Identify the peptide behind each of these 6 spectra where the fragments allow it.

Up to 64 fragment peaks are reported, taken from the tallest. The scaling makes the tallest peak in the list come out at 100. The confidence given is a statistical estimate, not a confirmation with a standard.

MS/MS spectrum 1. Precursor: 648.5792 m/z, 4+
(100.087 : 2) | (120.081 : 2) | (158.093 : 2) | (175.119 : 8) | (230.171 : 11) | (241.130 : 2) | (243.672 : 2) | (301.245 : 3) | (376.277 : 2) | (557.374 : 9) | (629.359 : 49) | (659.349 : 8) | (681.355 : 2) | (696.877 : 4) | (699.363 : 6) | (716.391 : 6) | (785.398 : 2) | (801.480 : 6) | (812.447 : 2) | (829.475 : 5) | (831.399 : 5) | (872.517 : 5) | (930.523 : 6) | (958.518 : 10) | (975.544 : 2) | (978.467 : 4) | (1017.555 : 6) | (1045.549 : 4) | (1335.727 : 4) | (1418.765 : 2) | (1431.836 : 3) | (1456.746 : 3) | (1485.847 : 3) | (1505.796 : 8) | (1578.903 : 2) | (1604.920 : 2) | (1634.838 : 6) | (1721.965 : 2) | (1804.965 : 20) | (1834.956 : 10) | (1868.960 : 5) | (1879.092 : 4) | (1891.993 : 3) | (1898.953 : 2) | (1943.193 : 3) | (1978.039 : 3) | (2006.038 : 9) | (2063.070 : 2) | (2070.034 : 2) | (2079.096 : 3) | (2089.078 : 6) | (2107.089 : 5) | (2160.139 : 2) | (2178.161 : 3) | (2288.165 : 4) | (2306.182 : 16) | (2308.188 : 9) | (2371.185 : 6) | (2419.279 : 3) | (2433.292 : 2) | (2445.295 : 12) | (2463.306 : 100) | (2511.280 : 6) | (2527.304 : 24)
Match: [+229.1629]-RQDSLESM[+15.9949]K[+229.1629]FGDSNTVM[+15.9949]R
ID confidence: high, 90%
Peak identities:
mz,ion
175.119,y(1) +R
629.359,b(3) +[+229.1629]-RQD
716.391,b(4) +S
829.475,b(5) +L
958.518,b(6) +E
1045.549,b(7) +S
1868.960,b(12)
2070.034,b(14) +SN
158.093,y(1)-NH3
659.349,y(6)-CH4SO
831.399,y(8)-CH4SO
978.467,y(9)-CH4SO
1335.727,y(10)-CH4SO
1898.953,y(15)-CH4SO
699.363,b(4)-NH3
812.447,b(5)-NH3
1485.847,b(9)-CH4SO
1804.965,b(12)-CH4SO
1891.993,b(13)-CH4SO
2006.038,b(14)-CH4SO
2107.089,b(15)-CH4SO
801.480,a(5)
930.523,a(6)
1017.555,a(7)
120.081,Imm-F
230.171,cleaved tag

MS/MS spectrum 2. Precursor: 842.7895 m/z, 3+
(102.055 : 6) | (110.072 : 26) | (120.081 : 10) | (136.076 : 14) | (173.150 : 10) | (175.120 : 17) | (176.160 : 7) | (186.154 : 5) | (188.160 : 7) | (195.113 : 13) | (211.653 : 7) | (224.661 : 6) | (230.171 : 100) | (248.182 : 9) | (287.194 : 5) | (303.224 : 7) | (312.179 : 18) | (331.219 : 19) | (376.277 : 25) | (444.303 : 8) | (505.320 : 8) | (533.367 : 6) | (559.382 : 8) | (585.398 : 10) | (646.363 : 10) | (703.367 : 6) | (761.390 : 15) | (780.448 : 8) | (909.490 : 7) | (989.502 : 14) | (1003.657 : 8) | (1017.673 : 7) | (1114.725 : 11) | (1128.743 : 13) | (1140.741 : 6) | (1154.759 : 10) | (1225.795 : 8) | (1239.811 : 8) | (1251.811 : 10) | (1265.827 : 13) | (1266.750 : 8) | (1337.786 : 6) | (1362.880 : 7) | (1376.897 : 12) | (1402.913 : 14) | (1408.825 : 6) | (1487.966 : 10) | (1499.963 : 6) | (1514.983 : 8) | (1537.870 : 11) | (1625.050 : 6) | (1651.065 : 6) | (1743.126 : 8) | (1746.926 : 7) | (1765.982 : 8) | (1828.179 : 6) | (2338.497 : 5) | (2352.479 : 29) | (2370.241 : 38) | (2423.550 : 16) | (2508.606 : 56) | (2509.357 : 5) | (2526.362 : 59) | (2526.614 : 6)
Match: [+229.1629]-TLSDDLDEAAK[+229.1629]EFQEK[+229.1629]
ID confidence: very high, 99%
Peak identities:
mz,ion
376.277,y(1) +K[+229.1629]
505.320,y(2) +E
780.448,y(4) +FQ
909.490,y(5) +E
1266.750,y(6) +K[+229.1629]
1337.786,y(7) +A
1408.825,y(8) +A
1537.870,y(9) +E
1765.982,y(11) +LD
331.219,b(1) +[+229.1629]-T
444.303,b(2) +L
646.363,b(4) +SD
761.390,b(5) +D
989.502,b(7) +LD
1746.926,b(12)
303.224,a(1)
2526.362,precursor
102.055,Imm-E
120.081,Imm-F
230.171,cleaved tag

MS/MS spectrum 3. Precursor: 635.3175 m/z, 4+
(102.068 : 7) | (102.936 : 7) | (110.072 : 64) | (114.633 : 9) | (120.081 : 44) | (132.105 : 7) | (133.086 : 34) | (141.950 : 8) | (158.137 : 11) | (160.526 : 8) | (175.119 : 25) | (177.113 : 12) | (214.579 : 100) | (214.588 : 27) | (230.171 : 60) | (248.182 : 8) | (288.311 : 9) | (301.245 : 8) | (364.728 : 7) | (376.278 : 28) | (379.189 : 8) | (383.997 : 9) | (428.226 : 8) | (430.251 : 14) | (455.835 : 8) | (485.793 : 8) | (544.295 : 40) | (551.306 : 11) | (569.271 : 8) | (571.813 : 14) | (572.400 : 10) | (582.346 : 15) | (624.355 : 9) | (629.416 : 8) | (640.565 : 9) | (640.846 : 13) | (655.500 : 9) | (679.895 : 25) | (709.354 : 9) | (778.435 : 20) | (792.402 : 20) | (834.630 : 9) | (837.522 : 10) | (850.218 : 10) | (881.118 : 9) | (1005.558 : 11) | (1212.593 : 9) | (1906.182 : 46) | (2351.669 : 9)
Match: [+229.1629]-EANFTVSSMHGDM[+15.9949]PQK[+229.1629]ER
ID confidence: very low, 35%
Also possible: [+229.1629]-EANFTVSSM[+15.9949]HGDMPQK[+229.1629]ER - very low, 25%
Peak identities for the leading candidate:
mz,ion
175.119,y(1) +R
430.251,b(2) +[+229.1629]-EA
544.295,b(3) +N
792.402,b(5) +FT
110.072,Imm-H
120.081,Imm-F
230.171,cleaved tag

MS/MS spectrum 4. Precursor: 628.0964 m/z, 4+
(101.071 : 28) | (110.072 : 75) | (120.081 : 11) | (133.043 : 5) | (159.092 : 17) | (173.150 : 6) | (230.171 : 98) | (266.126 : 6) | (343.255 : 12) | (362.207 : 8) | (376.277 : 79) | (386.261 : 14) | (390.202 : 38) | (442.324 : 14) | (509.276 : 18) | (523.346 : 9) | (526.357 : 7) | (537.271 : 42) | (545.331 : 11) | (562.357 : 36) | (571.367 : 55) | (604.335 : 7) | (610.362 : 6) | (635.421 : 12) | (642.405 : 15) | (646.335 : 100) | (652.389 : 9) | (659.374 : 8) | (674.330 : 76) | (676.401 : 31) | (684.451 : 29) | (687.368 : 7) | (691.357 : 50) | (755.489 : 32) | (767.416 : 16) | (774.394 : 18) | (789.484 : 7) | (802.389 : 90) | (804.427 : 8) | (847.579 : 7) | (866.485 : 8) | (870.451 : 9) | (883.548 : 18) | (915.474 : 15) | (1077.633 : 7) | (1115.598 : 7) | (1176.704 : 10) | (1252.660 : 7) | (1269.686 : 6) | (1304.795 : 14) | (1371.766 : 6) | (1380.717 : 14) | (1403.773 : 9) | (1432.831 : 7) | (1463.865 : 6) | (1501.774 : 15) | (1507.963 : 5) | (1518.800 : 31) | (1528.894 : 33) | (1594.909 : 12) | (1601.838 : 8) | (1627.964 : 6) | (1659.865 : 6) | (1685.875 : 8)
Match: [+229.1629]-C[+57.0215]FHQLMK[+229.1629]DTTLNWK[+229.1629]
ID confidence: very high, 99%
Peak identities:
mz,ion
376.277,y(1) +K[+229.1629]
562.357,y(2) +W
676.401,y(3) +N
789.484,y(4) +L
1463.865,y(8)
1594.909,y(9) +M
390.202,b(1) +[+229.1629]-C[+57.0215]
537.271,b(2) +F
674.330,b(3) +H
802.389,b(4) +Q
915.474,b(5) +L
1403.773,b(7) +MK[+229.1629]
1518.800,b(8) +D
545.331,y(2)-NH3
659.374,y(3)-NH3
1501.774,b(8)-NH3
1601.838,b(9)-H2O
362.207,a(1)
509.276,a(2)
646.335,a(3)
774.394,a(4)
266.126,internal HQ
604.335,internal MK[+229.1629]D
101.071,Imm-Q
110.072,Imm-H
120.081,Imm-F
133.043,Imm-C(cam)
159.092,Imm-W
230.171,cleaved tag

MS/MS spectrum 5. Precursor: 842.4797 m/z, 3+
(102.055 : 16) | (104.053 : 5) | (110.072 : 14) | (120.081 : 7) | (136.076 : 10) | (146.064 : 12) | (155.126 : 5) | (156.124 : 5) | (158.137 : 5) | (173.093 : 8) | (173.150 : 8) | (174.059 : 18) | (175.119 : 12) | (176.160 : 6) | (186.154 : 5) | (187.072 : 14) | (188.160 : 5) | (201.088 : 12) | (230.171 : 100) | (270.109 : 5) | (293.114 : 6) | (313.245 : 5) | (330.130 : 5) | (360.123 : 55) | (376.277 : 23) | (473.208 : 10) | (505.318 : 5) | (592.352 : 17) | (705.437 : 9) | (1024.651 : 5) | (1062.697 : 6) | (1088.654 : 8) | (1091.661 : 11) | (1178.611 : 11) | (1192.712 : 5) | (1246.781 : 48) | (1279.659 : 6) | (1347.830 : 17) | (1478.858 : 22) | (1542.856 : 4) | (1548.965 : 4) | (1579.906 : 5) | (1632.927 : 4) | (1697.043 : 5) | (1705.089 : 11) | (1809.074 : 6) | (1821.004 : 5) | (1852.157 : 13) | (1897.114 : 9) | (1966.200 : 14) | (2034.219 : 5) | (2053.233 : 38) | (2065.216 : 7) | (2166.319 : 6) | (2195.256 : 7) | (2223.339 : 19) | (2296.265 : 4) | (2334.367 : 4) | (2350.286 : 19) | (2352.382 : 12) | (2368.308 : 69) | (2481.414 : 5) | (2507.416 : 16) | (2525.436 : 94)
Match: [+42.0106]-MEGISNFK[+229.1629]TPSK[+229.1629]LSEK[+229.1629]
ID confidence: very high, 99%
Peak identities:
mz,ion
376.277,y(1) +K[+229.1629]
505.318,y(2) +E
592.352,y(3) +S
705.437,y(4) +L
1062.697,y(5) +K[+229.1629]
1246.781,y(7) +PS
1347.830,y(8) +T
1705.089,y(9) +K[+229.1629]
1852.157,y(10) +F
1966.200,y(11) +N
2053.233,y(12) +S
2166.319,y(13) +I
2223.339,y(14) +G
2352.382,y(15) +E
174.059,b(1) +[+42.0106]-M
360.123,b(3) +EG
473.208,b(4) +I
1178.611,b(8)
1279.659,b(9) +T
1821.004,b(12) +PSK[+229.1629]
2334.367,y(15)-H2O
146.064,a(1)
2525.436,precursor
102.055,Imm-E
104.053,Imm-M
120.081,Imm-F
230.171,cleaved tag

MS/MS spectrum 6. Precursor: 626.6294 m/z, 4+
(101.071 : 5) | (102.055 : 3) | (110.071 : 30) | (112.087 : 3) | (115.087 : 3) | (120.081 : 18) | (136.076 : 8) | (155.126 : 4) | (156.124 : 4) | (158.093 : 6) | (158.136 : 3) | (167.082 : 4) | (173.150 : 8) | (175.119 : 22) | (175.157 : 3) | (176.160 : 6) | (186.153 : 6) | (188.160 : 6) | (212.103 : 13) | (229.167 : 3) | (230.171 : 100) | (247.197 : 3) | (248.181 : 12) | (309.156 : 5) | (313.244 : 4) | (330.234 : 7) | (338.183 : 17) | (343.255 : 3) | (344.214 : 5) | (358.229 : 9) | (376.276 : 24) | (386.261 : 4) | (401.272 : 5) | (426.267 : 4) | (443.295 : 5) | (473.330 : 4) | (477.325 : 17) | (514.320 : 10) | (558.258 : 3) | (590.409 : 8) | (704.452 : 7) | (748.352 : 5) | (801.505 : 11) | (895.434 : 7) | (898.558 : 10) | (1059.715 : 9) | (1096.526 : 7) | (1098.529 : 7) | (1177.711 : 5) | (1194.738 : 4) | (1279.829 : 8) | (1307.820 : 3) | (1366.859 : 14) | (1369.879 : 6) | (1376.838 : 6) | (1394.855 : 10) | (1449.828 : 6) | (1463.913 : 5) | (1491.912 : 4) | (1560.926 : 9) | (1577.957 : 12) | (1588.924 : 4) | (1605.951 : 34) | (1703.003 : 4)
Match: [+229.1629]-GRPPAEK[+229.1629]LSPNPPNLTK[+229.1629]
ID confidence: very high, 99%
Peak identities:
mz,ion
376.276,y(1) +K[+229.1629]
477.325,y(2) +T
590.409,y(3) +L
704.452,y(4) +N
801.505,y(5) +P
898.558,y(6) +P
443.295,b(2) +[+229.1629]-GR
1194.738,b(7)
1307.820,b(8) +L
1394.855,b(9) +S
1491.912,b(10) +P
1605.951,b(11) +N
1703.003,b(12) +P
344.214,y(4)-NH3(2+)
426.267,b(2)-NH3
1177.711,b(7)-NH3
1376.838,b(9)-H2O
1588.924,b(11)-NH3
1279.829,a(8)
1366.859,a(9)
1463.913,a(10)
1577.957,a(11)
309.156,internal PNP
102.055,Imm-E
112.087,Imm-R-NH3
230.171,cleaved tag

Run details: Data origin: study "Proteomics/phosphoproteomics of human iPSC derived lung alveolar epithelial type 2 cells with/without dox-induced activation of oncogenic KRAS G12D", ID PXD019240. Species sampled: Homo sapiens. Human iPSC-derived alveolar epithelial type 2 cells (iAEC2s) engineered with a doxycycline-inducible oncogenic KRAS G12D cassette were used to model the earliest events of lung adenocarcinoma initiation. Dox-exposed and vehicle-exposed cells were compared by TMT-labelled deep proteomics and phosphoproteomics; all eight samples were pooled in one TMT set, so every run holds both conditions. The protease here was trypsin. Run on Q Exactive HF-X. Where isotope peaks gave a fragment's charge, it was converted to its singly charged m/z.